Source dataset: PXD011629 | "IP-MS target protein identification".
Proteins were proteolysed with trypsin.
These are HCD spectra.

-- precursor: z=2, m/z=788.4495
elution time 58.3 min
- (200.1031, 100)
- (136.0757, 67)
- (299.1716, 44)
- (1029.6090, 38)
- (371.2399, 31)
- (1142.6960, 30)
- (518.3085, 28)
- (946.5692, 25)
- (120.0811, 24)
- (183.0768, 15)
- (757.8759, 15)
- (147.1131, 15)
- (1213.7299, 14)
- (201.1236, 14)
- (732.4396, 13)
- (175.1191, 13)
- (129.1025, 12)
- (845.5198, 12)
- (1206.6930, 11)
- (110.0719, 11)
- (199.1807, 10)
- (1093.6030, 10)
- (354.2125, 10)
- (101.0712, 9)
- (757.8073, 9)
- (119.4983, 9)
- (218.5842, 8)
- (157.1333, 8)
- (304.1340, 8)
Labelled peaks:
101.0712: imm(Q)
120.0811: imm(F)
175.1191: y1
183.0768: b2-NH3
200.1031: b2
299.1716: b3
354.2125: y3-NH3
371.2399: y3
518.3085: y4
732.4396: y6
845.5198: y7
946.5692: y8
1029.6090: y9-CH4SO
1093.6030: y9
1142.6960: y10-CH4SO
1206.6930: y10
1213.7299: y11-CH4SO
Candidate: AQVALM[Oxidation]TLTLFPVR [99%]
Matched intensity: 70% | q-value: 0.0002 | Neutral mass: 1574.884 Da | Stretches of unproven order: A1-Q2, T9-L10, P12-V13